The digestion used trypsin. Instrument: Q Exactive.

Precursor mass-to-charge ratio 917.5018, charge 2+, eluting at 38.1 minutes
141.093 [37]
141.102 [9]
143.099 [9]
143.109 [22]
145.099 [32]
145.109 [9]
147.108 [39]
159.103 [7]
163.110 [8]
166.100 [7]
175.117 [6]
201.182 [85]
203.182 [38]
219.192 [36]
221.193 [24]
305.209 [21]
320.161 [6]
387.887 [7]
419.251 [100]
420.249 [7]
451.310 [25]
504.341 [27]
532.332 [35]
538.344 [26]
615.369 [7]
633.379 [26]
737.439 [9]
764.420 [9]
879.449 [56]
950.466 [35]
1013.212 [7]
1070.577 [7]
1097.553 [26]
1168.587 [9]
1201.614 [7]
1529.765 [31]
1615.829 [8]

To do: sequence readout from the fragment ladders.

Precursor (2+) at m/z 917.5018: neutral mass 1832.989 Da.

y ladder (C-terminus first), start = water + proton (19.018):
y1 451.310: +432.292 = K(+304.21)
y2 538.344: +87.034 = S
y4 737.439: +199.095 = a gap that fits A + Q (order open)
y 1070.577: +333.138 = a gap that fits F + W (order open)
y 1201.614: +131.037 = M
Intact peptide (MH+) less the final y ion: 632.38 = a gap, left open

b ions in order from the N-terminus, measured from a proton (1.007):
b1 419.251: +418.244 = N with the terminal +304.21
b2 532.332: +113.081 = L/I
b3 633.379: +101.047 = T
b4 764.420: +131.041 = M
b5 879.449: +115.029 = D
b6 950.466: +71.017 = A
b7 1097.553: +147.087 = F
b8 1168.587: +71.034 = A
Last b -> MH+ - H2O (whole peptide): 647.40 = a gap, left open

Given the precursor mass, the b ion at 1168.587 and the y ion at 538.344 break bonds that are 128.07 apart: Q

Sequence matched: (itraq8)-NLTMDAFAQSK(itraq8) (theoretical mass 1832.992 Da). These steps cannot tell L from I.

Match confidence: 99%
Marked peaks:
mz,ion
305.209,whole tag
419.251,b(1)+
451.310,y(1)+
504.341,a(2)+
532.332,b(2)+
538.344,y(2)+
615.369,b(3)-H2O+
633.379,b(3)+
737.439,y(4)+
764.420,b(4)+
879.449,b(5)+
950.466,b(6)+
1070.577,y(7)+
1097.553,b(7)+
1168.587,b(8)+
1201.614,y(8)+